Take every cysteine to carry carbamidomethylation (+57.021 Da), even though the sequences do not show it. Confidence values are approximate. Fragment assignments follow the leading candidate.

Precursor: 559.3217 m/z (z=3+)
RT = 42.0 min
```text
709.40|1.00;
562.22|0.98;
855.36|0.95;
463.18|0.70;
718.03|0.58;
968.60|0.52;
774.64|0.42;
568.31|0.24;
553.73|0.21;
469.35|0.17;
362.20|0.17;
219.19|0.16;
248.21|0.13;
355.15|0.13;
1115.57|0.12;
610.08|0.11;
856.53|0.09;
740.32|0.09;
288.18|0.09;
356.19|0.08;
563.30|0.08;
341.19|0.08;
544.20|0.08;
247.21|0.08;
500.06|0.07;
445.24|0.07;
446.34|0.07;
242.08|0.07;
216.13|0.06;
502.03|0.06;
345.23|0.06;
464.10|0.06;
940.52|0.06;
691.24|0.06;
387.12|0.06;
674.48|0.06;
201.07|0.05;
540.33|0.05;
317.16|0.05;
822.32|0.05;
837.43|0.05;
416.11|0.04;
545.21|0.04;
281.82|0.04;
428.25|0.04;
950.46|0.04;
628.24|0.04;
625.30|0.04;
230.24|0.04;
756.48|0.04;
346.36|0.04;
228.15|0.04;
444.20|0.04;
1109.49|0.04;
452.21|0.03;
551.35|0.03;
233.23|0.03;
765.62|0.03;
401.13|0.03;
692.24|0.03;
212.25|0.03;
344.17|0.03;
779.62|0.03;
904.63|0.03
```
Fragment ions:
b2 242.08
y8^2+ 502.03
y4-NH3 540.33
precursor-H2O^3+ 553.73
y10^2+ 610.08
y12^2+ 718.03
y6 756.48
y13^2+ 774.64
Candidate: KLSESEVFAQLIRR (very high, 99%)
Theoretical neutral mass: 1674.9417 Da
Error: +0.9 ppm
Explained intensity: 17%
Bonds covered: 5 of 13
Protein: Major intracellular serine protease (isp, P11018)
Residues: 270-283
Organism: Bacillus subtilis
Precursor neutral mass: 1674.943 Da
Order not fixed by the main ion series: S3-E4, S5-E6, V7-F8, A9-R14

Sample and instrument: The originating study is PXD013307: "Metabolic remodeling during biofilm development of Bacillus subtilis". Source species: Bacillus subtilis subsp. subtilis NCIB 3610 = ATCC 6051 = DSM 10. Sample conditions: strain: NCIB 3610; material: pellicle biofilm cells; time: 32 h. Proteins were proteolysed with trypsin. Fragmentation | HCD. Fragment masses are of low resolution, good to about 0.5 m/z.